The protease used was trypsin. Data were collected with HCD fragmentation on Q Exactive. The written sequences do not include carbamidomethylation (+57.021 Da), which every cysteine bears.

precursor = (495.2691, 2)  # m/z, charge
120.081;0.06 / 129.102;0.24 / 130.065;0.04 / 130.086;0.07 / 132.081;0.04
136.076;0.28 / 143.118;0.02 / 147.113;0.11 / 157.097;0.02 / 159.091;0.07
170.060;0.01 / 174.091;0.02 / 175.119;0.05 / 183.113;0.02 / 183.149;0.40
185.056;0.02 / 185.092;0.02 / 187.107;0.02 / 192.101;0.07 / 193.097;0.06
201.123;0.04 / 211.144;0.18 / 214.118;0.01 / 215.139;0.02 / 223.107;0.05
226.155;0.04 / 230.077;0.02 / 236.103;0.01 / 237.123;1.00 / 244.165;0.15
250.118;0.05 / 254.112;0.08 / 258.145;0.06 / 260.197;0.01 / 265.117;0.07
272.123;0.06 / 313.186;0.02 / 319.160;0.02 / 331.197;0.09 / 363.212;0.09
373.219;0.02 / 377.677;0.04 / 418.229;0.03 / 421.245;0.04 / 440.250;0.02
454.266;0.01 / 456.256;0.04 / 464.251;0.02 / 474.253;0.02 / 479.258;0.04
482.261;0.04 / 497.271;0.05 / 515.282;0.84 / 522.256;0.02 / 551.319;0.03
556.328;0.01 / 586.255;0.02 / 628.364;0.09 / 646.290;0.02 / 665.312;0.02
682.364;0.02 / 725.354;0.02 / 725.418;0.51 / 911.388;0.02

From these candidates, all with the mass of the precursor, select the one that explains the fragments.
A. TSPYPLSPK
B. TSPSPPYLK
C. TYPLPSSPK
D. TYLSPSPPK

C: TYPLPSSPK. Matches among the b and y ions: 3 for A, 2 for B, 10 for C and 5 for D.

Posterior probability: 99%
Matched peaks: y(1)-H2O 129.102; y(1)-NH3 130.086; immonium Y 136.076; y(1) 147.113; internal PS-CO 157.097; internal PL-CO 183.149; internal PS 185.092; internal PL 211.144; y(2)-H2O 226.155; a(2) 237.123; y(2) 244.165; internal PSS-H2O 254.112; y(5)++ 258.145; b(2) 265.117; internal PSS 272.123; y(3)-H2O 313.186; y(3) 331.197; y(7)++ 363.212; y(4) 418.229; internal PLPSS 482.261; y(5)-H2O 497.271; y(5) 515.282; y(6) 628.364; y(7) 725.418